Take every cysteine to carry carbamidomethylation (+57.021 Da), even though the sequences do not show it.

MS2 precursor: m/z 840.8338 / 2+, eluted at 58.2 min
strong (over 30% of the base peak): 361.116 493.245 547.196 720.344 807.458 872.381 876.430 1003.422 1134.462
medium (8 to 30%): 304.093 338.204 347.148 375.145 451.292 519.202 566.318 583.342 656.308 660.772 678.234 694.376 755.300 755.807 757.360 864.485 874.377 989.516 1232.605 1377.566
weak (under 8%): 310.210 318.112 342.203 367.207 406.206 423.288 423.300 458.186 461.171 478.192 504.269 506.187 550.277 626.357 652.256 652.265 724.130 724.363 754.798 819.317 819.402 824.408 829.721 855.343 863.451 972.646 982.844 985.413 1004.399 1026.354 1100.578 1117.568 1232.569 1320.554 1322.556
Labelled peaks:
- y3, 406.206
- y4, 493.245
- y5, 656.308
- y6, 757.360
- y7, 872.381
- y8, 1003.422
- y9, 1134.462
- y10, 1320.554
- y10++, 660.772
- y11, 1377.566
- y12++, 754.798
- b2, 304.093
- b3, 361.116
- b4, 547.196
- b5, 678.234
- y7-NH3, 855.343
- y8-H2O, 985.413
- y10-NH3++, 652.265
- a4, 519.202
- MGWM internal, 506.187
Best match: [Carbamyl]-EMGWMMDTYSMQK (fairly high, 90%)
Modifications: carbamylation on the N-terminus | Theoretical neutral mass: 1679.6452 Da | Mass error: +4.7 ppm | Intensity explained: 50% | Backbone bonds with an ion: 10 of 12 | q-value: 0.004 | Protein: Glutamate dehydrogenase (NEF87_004432, A0ABY6HZ48) | Protein positions: 153-165 | Measured neutral mass: 1679.653 Da | Order not shown by the fragments: M11-K13

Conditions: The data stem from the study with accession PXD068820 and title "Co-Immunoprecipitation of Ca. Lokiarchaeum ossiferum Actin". Source species: Candidatus Lokiarchaeum ossiferum. Sample conditions: material: formaldehyde-crosslinked cell lysate; treatment: IgG beads (control); extract: immunoprecipitation, on-bead digest. Proteolysis was carried out with trypsin. The instrument used was timsTOF HT.